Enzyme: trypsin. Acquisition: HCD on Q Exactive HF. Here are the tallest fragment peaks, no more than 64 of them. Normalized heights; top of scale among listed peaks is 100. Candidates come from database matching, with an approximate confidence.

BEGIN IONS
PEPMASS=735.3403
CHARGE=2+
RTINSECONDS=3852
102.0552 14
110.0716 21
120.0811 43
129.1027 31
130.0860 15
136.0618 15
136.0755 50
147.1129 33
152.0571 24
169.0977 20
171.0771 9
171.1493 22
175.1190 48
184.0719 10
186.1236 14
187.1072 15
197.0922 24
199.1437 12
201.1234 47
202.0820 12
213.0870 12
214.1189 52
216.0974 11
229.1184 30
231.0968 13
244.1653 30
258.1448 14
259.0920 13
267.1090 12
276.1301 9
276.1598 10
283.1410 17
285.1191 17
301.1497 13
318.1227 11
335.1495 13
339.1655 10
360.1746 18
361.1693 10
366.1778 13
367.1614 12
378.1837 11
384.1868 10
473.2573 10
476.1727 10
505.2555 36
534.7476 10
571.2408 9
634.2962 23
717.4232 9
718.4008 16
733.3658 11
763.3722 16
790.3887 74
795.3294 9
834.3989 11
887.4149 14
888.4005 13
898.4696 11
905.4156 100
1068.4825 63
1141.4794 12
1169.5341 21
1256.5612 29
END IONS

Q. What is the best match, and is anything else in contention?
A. VNSTYN(+0.98)GVEGLC(+57.02)R (confidence 0.99)

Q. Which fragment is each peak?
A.
102.0552	Imm-E
136.0755	Imm-Y
175.1190	y1
184.0719	internal-NS-H2O
186.1236	a2
197.0922	b2-NH3
201.1234	internal-VE-CO
202.0820	internal-NS
214.1189	b2
229.1184	internal-VE
283.1410	b3-H2O
301.1497	b3
318.1227	y2-NH3
335.1495	y2
384.1868	b4-H2O
505.2555	y4
534.7476	y9 2+
634.2962	y5
733.3658	y6
790.3887	y7
887.4149	y8-H2O
905.4156	y8
1068.4825	y9
1169.5341	y10
1256.5612	y11

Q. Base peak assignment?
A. The peak at m/z 905.4156 belongs to y8, i.e. the last 8 residues (NGVEGLCR), charge 1+.